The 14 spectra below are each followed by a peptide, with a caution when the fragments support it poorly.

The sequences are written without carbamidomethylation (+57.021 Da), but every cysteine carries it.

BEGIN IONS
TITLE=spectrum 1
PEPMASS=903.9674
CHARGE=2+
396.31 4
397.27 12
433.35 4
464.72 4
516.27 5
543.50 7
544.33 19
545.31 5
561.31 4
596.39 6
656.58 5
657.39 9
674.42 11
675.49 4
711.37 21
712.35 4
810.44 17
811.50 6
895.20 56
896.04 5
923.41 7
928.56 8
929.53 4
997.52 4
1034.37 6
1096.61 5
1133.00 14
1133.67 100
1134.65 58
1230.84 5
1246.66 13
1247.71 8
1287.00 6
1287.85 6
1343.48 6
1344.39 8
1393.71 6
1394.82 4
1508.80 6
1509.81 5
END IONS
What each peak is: 433.35 y3 | 596.39 y4 | 711.37 y5 | 810.44 y6 | 923.41 y7 | 1133.67 y9 | 1246.66 y10 | 1393.71 y11 | 1508.80 y12 | 561.31 b5 | 674.42 b6 | 997.52 b9 | 1096.61 b10 | 396.31 b4-H2O | 397.27 b4-NH3 | 544.33 b5-NH3 | 657.39 b6-NH3 | 895.20 prec-H2O²⁺ | 545.31 b5-NH3 13C | 675.49 b6 13C | 712.35 y5 13C | 1134.65 y9 13C | 1247.71 y10 13C | 1394.82 y11 13C | 1509.81 y12 13C
Assignment: QGIDFLPLLVDYEER
Confidence: 0.99
Monoisotopic mass: 1805.9200 Da
Matched intensity: 81%
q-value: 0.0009

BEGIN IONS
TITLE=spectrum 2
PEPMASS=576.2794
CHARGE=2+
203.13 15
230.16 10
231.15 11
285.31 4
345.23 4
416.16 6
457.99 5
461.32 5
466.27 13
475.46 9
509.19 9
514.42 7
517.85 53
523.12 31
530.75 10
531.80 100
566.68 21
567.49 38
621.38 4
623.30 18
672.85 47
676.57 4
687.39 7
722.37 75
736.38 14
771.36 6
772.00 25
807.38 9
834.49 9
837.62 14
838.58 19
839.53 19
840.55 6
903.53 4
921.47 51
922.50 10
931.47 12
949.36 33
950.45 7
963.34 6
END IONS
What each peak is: 621.38 y5 | 736.38 y6 | 807.38 y7 | 921.47 y8 | 461.32 y8²⁺ | 231.15 b2 | 345.23 b3 | 416.16 b4 | 687.39 b6 | 834.49 b7 | 949.36 b8 | 475.46 b8²⁺ | 531.80 b9²⁺ | 903.53 y8-H2O | 517.85 y9-H2O²⁺ | 931.47 b8-H2O | 203.13 y2 or a2 | 567.49 prec-H2O²⁺ | 922.50 y8 13C | 950.45 b8 13C
Assignment: VMNADRFDLA
Confidence: 0.99
Monoisotopic mass: 1150.5441 Da
Matched intensity: 54%
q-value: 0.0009

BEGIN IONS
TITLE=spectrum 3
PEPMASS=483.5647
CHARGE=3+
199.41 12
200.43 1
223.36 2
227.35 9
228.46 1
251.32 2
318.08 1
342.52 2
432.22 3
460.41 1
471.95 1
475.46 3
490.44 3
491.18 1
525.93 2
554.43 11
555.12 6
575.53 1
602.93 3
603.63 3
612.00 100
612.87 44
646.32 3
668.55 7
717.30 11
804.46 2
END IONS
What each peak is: 490.44 y8²⁺ | 525.93 y9²⁺ | 554.43 y10²⁺ | 612.00 y11²⁺ | 668.55 y12²⁺ | 227.35 b2 | 602.93 y11-H2O²⁺ | 199.41 a2
Assignment: LIDGASEEMRGDR
Confidence: 0.99
Monoisotopic mass: 1447.6725 Da
Matched intensity: 62%
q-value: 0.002

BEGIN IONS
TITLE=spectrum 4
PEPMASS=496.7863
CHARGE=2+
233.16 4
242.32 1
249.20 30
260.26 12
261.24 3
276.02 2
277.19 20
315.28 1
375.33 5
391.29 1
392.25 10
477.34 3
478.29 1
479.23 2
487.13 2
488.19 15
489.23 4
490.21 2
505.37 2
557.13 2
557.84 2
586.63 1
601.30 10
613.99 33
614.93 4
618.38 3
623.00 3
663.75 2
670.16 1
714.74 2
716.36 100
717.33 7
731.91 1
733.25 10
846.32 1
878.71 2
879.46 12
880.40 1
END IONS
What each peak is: 260.26 y2 | 375.33 y3 | 601.30 y5 | 716.36 y6 | 879.46 y7 | 277.19 b2 | 392.25 b3 | 505.37 b4 | 618.38 b5 | 733.25 b6 | 487.13 b4-H2O | 249.20 a2 | 477.34 a4 | 717.33 y6 13C | 880.40 y7 13C
Assignment: IYDILDIK
Confidence: 0.99
Monoisotopic mass: 991.5590 Da
Matched intensity: 71%
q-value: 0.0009

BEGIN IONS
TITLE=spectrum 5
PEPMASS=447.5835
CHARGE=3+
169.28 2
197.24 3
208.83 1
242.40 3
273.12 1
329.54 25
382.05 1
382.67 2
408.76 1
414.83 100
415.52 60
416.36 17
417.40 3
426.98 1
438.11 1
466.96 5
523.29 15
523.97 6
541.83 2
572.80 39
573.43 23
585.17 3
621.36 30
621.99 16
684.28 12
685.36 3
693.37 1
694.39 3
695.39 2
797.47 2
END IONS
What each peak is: 329.54 y6²⁺ | 466.96 y8²⁺ | 523.29 y9²⁺ | 572.80 y10²⁺ | 621.36 y11²⁺ | 414.83 y11³⁺ | 197.24 b2 | 684.28 b6 | 797.47 b7 | 169.28 a2 | 685.36 b6 13C
Assignment: VPVICDLKPSGR
Confidence: 0.99
Monoisotopic mass: 1339.7282 Da
Matched intensity: 61%
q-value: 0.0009

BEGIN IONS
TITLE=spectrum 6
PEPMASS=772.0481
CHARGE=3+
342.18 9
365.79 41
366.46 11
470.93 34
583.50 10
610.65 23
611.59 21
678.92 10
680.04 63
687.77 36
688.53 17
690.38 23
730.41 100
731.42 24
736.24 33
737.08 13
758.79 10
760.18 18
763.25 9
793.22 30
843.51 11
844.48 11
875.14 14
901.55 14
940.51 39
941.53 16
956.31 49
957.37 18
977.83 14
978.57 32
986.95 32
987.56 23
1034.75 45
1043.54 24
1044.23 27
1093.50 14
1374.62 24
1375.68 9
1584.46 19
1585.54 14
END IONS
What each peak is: 730.41 y7 | 940.51 y9 | 470.93 y9²⁺ | 680.04 y13²⁺ | 986.95 y19²⁺ | 342.18 b3 | 956.31 b9 | 1374.62 b13 | 687.77 b13²⁺ | 1034.75 y20-H2O²⁺ | 678.92 b13-H2O²⁺ | 365.79 y7²⁺ or b7²⁺ | 736.24 b14²⁺ or y14²⁺ | 793.22 y15²⁺ or b15²⁺ | 843.51 y8 or b8 | 1043.54 b10 or y20²⁺ | 731.42 y7 13C | 941.53 y9 13C | 957.37 b9 13C | 1375.68 b13 13C
Assignment: DIISGDELISDDTPIPSDVQGK
Confidence: 0.90
Monoisotopic mass: 2313.1224 Da
Matched intensity: 66%
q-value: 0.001

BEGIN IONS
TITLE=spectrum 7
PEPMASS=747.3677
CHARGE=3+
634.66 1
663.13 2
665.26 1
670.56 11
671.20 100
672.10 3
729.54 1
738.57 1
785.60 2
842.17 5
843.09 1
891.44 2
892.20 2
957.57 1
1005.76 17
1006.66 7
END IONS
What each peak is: 842.17 y15²⁺ | 1005.76 y18²⁺ | 671.20 b6 | 672.10 b6 13C
Assignment: TEPMVINMGPHHPSMHGVLR
Confidence: 0.90
Monoisotopic mass: 2239.0813 Da
Matched intensity: 79%
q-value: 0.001

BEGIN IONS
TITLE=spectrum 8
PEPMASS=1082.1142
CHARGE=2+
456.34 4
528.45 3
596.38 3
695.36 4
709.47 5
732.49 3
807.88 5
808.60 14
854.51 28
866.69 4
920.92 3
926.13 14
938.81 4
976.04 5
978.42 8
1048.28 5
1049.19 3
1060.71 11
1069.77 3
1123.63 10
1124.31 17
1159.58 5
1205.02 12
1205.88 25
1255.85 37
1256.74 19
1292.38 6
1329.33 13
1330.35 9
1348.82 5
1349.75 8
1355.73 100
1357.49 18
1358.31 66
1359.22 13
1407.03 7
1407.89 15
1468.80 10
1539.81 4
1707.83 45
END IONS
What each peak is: 1060.71 y9 | 1159.58 y10 | 1355.73 y12 | 1468.80 y13 | 1539.81 y14 | 1707.83 y16 | 854.51 y16²⁺ | 976.04 y19²⁺ | 456.34 b5 | 695.36 b8 | 808.60 b9 | 596.38 a7
Assignment: IVSGVPAAIPVVGDQMVELLR
Confidence: 0.90
Monoisotopic mass: 2162.2133 Da
Matched intensity: 41%
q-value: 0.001

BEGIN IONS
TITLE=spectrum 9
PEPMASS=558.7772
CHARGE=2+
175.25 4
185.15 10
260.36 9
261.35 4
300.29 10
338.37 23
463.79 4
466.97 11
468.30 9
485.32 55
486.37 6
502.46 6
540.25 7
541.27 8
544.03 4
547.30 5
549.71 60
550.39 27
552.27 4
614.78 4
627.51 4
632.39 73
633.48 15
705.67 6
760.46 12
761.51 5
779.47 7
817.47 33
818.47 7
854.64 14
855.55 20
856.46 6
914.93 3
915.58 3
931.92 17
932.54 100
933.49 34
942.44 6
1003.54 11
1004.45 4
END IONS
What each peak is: 175.25 y1 | 338.37 y2 | 632.39 y4 | 760.46 y5 | 817.47 y6 | 932.54 y7 | 466.97 y7²⁺ | 1003.54 y8 | 502.46 y8²⁺ | 185.15 b2 | 300.29 b3 | 779.47 b7 | 942.44 b8 | 915.58 y7-NH3 | 468.30 b5-NH3 or y3-NH3 | 485.32 y3 or b5 | 549.71 prec-H2O²⁺ | 633.48 y4 13C | 818.47 y6 13C | 933.49 y7 13C | 1004.45 y8 13C
Assignment: LADGQFFYR
Confidence: 0.99
Monoisotopic mass: 1115.5400 Da
Matched intensity: 76%
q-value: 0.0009

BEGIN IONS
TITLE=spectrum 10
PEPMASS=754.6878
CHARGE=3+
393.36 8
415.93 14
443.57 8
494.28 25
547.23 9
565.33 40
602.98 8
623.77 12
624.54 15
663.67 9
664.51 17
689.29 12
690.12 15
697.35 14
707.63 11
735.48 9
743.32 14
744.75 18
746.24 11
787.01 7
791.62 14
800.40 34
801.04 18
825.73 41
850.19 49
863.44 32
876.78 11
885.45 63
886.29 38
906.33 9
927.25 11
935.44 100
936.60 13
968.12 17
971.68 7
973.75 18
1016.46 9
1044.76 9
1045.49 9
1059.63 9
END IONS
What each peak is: 689.29 y5 | 885.45 y7 | 443.57 y7²⁺ | 1016.46 y8 | 863.44 b7 | 623.77 b11²⁺ | 1044.76 b18²⁺ or y18-H2O²⁺ | 886.29 y7 13C
Assignment: RM[Oxidation]DESIDQALAMPVEEQQR
Confidence: 0.90
Monoisotopic mass: 2261.0416 Da
Matched intensity: 23%
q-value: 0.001

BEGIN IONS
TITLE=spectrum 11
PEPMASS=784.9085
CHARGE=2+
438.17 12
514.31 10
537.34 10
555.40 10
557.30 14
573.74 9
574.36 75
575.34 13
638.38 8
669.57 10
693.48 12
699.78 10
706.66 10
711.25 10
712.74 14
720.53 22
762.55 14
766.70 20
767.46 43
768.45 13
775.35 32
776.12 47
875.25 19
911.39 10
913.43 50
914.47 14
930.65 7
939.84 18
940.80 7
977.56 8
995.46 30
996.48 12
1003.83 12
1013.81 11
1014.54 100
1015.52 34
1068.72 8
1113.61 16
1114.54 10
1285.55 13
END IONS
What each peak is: 574.36 y5 | 913.43 y8 | 1014.54 y9 | 1113.61 y10 | 1285.55 y12 | 699.78 y13²⁺ | 555.40 b6 | 995.46 b10 | 438.17 b5-H2O | 537.34 b6-H2O | 638.38 b7-H2O | 977.56 b10-H2O | 557.30 y5-NH3 or y10²⁺ | 767.46 b8-H2O or y7-NH3 | 776.12 prec-H2O²⁺ | 575.34 y5 13C | 914.47 y8 13C | 996.48 b10 13C | 1015.52 y9 13C | 1114.54 y10 13C
Assignment: LGIGDVTEPLPAACR
Confidence: 0.90
Monoisotopic mass: 1567.8028 Da
Matched intensity: 66%
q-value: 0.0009

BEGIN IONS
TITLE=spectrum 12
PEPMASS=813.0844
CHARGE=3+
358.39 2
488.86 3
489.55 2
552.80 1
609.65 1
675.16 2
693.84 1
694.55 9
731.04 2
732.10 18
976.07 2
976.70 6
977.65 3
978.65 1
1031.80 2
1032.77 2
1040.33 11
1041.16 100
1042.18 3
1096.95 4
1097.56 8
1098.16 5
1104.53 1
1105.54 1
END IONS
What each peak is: 488.86 y9²⁺ | 1040.33 y19²⁺ | 1097.56 y20²⁺
Assignment: MIIPANINHTNLEPMCIGIASK
Confidence: 0.60
Close rivals: something unlisted, 0.40

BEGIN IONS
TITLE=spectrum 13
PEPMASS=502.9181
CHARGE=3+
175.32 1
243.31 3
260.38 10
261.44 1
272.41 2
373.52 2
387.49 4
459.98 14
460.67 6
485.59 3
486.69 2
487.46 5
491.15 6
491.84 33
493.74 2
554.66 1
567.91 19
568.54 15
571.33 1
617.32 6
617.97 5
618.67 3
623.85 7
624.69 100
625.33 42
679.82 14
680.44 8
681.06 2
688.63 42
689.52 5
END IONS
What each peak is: 459.98 y7²⁺ | 567.91 y9²⁺ | 624.69 y10²⁺ | 688.63 y11²⁺ | 260.38 b2 | 373.52 b3 | 679.82 y11-H2O²⁺ | 243.31 b2-NH3 | 485.59 b8-H2O²⁺
Assignment: MQLSELRENMQK
Confidence: 0.90
Monoisotopic mass: 1505.7330 Da
Matched intensity: 57%
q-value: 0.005

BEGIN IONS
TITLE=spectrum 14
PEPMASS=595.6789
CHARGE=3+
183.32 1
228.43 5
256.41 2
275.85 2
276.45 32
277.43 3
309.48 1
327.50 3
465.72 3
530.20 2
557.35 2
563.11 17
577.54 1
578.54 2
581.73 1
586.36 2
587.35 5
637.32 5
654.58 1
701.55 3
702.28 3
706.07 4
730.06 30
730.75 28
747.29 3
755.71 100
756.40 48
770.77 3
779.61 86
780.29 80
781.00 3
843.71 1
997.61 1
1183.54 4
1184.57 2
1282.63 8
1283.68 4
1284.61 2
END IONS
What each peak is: 276.45 y2 | 465.72 y8²⁺ | 637.32 y11²⁺ | 701.55 y12²⁺ | 730.06 y13²⁺ | 779.61 y14²⁺ | 563.11 y15³⁺ | 228.43 b2 | 327.50 b3 | 755.71 b14²⁺ | 770.77 y14-H2O²⁺
Assignment: VKVGETIEIVGIRDTR
Confidence: 0.99
Monoisotopic mass: 1784.0156 Da
Matched intensity: 57%
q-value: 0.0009

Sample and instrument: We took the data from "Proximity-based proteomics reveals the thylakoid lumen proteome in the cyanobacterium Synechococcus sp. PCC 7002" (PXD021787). The study covers Synechococcus sp. and Picosynechococcus sp. PCC 7002. APEX2 proximity labelling was used to map the thylakoid lumen proteome of the cyanobacterium Synechococcus sp. PCC 7002. Biotinylated proteins from cells expressing lumen-targeted PsbU-APEX2 were compared with those from cells expressing cytoplasmic GFP-APEX2 (two independent samples each) by label-free proteomics. Protein cleavage by trypsin. MS used: Q Exactive HF-X. Fragments were measured at unit resolution, so match them within 0.5 m/z.